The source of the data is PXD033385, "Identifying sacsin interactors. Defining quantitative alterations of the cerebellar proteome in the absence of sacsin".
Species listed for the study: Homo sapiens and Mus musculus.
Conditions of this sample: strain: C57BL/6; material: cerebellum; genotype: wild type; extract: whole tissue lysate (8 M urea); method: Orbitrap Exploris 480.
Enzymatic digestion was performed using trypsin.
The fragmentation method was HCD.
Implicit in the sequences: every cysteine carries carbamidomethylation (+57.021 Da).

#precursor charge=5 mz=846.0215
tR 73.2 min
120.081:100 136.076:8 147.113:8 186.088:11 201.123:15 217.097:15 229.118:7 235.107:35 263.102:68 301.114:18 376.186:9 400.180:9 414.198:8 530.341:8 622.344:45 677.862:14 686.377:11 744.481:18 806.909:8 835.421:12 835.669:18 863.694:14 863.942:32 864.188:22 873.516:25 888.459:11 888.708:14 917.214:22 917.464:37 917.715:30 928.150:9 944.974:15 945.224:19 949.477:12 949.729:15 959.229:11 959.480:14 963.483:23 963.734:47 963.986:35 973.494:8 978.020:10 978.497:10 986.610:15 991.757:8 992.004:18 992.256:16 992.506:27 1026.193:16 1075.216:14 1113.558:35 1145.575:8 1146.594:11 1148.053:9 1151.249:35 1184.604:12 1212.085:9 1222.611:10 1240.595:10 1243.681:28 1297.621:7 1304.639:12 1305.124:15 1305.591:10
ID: FDLGQDVIDFTGHALALYRTDDYLDQPCLETINRIK (confidence 90%)
Mods: only the fixed ones | Molecular formula: C188H289N49O60S | Monoisotopic mass: 4225.0790 Da | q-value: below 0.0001 | Protein's organism: Mus musculus | Stretches of unproven order: F1-D2, G4-Q5, D6-V7, H13-D25, P27-C28, T31-I32, N33-I35
Fragment ions: immonium F (120.081), immonium Y (136.076), y1 (147.113), int(GQ) (186.088), int(DL-CO) (201.123), int(DL) (229.118), a2 (235.107), b2 (263.102), int(GQD) (301.114), b3 (376.186), int(GQDV) (400.180), int(DLGQ) (414.198), y4 (530.341), y10++ (622.344), y11-NH3++ (677.862), y11++ (686.377), y6 (744.481), y7 (873.516), b8 (888.459), y24+++ (973.494), y8 (986.610), y25+++ (992.506), y26+++ (1026.193), y27+++ (1075.216), y28+++ (1113.558), y29+++ (1151.249), y31+++ (1222.611), y10 (1243.681), b23-H2O++ (1305.124), b23-NH3++ (1305.591)